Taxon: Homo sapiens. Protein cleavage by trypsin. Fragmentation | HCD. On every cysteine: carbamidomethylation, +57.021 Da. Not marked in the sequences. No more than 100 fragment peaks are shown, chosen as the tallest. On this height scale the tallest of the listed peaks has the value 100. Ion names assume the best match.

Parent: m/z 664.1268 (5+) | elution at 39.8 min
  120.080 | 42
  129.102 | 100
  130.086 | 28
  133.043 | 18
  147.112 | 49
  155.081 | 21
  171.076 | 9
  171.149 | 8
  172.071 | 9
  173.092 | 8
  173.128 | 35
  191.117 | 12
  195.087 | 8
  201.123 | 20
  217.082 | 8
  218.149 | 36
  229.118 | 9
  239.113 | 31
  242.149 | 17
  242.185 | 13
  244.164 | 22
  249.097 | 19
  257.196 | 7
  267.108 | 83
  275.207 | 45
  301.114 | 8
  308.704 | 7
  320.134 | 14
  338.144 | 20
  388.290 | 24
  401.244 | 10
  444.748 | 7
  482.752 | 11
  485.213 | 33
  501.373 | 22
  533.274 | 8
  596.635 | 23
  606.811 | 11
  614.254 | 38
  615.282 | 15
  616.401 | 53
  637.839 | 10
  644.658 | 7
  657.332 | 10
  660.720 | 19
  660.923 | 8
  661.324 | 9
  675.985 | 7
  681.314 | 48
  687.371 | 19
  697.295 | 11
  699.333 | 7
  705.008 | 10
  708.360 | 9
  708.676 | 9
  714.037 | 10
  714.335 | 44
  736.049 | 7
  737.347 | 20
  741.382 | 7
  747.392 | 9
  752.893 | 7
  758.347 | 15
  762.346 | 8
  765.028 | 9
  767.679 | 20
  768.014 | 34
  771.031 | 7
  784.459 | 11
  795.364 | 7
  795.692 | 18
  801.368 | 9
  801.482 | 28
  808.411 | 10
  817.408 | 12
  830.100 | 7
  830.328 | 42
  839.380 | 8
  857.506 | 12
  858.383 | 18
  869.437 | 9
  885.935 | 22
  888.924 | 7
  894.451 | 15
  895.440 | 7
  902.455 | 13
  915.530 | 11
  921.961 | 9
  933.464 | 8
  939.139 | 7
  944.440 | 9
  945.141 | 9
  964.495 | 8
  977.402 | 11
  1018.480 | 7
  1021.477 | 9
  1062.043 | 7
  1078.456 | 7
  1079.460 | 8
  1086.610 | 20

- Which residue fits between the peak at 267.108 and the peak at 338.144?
  Peak-to-peak difference 71.036; matches alanine (A), residue mass 71.037.

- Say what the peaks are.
  - imm F, 120.08
- y1-H2O, 129.10
- y1-NH3, 130.09
- imm C(cam), 133.04
- y1, 147.11
- internal NG, 172.07
- internal TV-CO, 173.13
- internal TV, 201.12
- internal TD, 217.08
- internal DL, 229.12
- a2, 239.11
- internal IK, 242.19
- b2-H2O, 249.10
- y2-H2O, 257.20
- b2, 267.11
- y2, 275.21
- internal GQD, 301.11
- y5^2, 308.70
- b3-H2O, 320.13
- b3, 338.14
- y3, 388.29
- y7^2, 401.24
- b4, 485.21
- y4, 501.37
- b5, 614.25
- y5, 616.40
- prec-NH3^5, 660.72
- prec-NH3^5 M+1, 660.92
- b17^3, 681.31
- b6-H2O, 697.30
- y18^3, 714.04
- b18^3, 714.34
- b19^3, 767.68
- b19^3 M+1, 768.01
- y7-NH3, 784.46
- b20^3, 801.37
- y7, 801.48
- b7, 830.33
- b21^3, 839.38
- b22^3, 858.38
- y8, 915.53
- b8, 977.40
- b17^2, 1021.48
- y18-NH3^2, 1062.04

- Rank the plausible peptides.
  1. HEAFETDFTVHKDRVNDVCTNGQDLIKK [0.99]